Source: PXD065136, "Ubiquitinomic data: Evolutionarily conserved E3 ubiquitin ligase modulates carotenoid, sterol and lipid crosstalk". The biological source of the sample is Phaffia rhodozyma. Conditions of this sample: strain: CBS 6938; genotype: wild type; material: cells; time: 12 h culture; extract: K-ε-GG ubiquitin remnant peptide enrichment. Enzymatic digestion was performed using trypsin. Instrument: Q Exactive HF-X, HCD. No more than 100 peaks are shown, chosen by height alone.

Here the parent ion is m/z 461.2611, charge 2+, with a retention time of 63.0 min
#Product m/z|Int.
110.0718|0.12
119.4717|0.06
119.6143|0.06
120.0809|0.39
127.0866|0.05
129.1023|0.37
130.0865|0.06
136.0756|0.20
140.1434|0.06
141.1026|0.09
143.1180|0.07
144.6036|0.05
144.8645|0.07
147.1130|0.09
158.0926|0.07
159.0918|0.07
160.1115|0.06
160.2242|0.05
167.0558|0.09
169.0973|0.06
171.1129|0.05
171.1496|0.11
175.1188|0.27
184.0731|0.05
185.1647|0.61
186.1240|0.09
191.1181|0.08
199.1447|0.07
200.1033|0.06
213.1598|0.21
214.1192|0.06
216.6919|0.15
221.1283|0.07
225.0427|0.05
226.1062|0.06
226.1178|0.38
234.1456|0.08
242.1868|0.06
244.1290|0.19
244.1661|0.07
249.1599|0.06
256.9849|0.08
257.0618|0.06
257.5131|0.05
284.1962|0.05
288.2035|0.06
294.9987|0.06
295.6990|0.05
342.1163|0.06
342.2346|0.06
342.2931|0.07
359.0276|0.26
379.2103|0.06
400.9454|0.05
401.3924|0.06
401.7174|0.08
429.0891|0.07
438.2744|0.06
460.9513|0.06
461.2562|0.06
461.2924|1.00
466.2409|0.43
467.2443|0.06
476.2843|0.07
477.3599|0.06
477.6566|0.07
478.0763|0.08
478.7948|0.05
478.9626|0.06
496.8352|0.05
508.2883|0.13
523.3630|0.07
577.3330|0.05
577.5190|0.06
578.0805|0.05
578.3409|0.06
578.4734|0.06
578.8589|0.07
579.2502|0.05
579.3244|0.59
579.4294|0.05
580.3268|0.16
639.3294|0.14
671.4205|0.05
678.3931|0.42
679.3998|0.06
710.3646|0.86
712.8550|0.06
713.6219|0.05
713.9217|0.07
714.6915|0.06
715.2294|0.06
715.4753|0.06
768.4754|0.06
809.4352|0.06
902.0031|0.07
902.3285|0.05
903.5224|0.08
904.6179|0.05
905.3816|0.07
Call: GSVVLSFGR, firm, 99%
Modifications: none | Error: -0.3 ppm | Intensity explained: 26% | Cleavages seen: 5 of 8 | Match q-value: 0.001 | Protein: Uncharacterized conserved protein (A0A0F7SH70) | Taxon: Phaffia rhodozyma | Order taken from the database: G1-V3, F7-G8
Peak assignments: 175.1188 y1 | 379.2103 y3 | 466.2409 y4 | 579.3244 y5 | 678.3931 y6 | 244.1290 b3 | 158.0926 y1-NH3 | 226.1178 b3-H2O | 438.2744 b5-H2O | 120.0809 Imm-F | 467.2443 y4 13C | 580.3268 y5 13C | 679.3998 y6 13C